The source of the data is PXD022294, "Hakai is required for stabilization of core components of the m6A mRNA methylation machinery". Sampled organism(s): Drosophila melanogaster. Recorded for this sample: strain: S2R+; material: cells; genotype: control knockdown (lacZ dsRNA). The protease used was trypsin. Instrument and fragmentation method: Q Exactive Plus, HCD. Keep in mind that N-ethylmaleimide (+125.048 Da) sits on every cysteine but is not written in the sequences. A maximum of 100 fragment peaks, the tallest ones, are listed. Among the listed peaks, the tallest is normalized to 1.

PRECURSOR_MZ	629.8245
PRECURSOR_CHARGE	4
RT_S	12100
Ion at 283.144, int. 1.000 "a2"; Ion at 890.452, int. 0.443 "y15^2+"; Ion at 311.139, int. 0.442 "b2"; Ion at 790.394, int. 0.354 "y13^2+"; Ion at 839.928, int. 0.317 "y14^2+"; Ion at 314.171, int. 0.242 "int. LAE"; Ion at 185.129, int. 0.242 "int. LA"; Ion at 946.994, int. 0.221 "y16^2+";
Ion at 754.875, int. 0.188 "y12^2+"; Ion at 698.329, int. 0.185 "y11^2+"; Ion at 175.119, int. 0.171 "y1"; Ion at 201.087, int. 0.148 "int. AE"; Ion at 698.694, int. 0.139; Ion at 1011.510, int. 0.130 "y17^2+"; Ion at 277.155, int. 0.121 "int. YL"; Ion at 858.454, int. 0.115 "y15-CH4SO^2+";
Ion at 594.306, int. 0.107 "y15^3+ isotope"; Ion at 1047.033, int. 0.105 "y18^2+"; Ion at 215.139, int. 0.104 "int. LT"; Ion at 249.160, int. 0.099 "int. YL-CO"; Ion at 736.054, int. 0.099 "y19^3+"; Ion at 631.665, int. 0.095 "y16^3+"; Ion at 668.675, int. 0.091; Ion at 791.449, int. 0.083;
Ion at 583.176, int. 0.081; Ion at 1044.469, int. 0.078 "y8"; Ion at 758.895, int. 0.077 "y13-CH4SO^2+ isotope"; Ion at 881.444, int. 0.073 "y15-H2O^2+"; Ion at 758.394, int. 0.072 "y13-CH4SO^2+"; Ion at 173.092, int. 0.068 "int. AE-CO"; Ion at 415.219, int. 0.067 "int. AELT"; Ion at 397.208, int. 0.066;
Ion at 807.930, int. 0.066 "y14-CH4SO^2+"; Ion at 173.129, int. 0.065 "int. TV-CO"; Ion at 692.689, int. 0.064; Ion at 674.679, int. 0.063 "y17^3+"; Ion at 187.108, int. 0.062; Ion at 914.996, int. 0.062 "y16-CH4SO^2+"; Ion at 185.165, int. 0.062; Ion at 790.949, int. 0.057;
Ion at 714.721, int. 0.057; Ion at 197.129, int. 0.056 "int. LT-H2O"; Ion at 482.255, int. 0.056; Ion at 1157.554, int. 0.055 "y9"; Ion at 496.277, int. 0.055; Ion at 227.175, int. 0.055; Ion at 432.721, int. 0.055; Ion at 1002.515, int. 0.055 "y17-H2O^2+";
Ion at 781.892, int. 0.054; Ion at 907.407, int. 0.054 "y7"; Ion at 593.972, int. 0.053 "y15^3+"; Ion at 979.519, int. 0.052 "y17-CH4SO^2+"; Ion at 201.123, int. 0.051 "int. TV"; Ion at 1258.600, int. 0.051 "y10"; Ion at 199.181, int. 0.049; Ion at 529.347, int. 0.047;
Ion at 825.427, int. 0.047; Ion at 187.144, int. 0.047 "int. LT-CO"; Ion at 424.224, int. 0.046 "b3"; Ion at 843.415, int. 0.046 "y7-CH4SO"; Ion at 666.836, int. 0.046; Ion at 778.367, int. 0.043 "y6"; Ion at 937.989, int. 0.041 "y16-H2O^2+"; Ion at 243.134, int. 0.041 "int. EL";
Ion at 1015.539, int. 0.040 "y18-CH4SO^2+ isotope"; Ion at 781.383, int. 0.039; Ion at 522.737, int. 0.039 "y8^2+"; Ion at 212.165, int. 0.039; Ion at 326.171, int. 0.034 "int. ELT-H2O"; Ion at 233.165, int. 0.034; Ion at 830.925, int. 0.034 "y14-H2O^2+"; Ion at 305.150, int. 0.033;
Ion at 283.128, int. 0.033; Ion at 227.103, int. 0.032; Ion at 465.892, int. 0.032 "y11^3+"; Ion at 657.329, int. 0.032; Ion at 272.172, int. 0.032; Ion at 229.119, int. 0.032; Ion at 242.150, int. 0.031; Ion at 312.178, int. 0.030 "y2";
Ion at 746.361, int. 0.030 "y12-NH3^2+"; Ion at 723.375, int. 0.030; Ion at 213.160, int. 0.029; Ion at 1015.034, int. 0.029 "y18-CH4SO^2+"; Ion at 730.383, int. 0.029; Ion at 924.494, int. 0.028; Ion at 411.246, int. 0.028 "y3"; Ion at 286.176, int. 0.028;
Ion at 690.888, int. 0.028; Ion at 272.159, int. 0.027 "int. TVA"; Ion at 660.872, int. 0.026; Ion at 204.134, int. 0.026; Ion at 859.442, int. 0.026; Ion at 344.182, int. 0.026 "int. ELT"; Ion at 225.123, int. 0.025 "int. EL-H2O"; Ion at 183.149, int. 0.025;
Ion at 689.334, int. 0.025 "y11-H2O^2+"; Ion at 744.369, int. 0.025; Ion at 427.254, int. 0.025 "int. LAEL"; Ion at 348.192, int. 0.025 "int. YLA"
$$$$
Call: FYLAELTVALHTLHEM[Oxidation]GYVHR (99%)
Modified residues: oxidation on M16; Precursor error: +0.3 ppm; Explained intensity: 78%; Organism: Drosophila melanogaster; Residues whose order the peaks leave open: F1-Y2, M16-Y18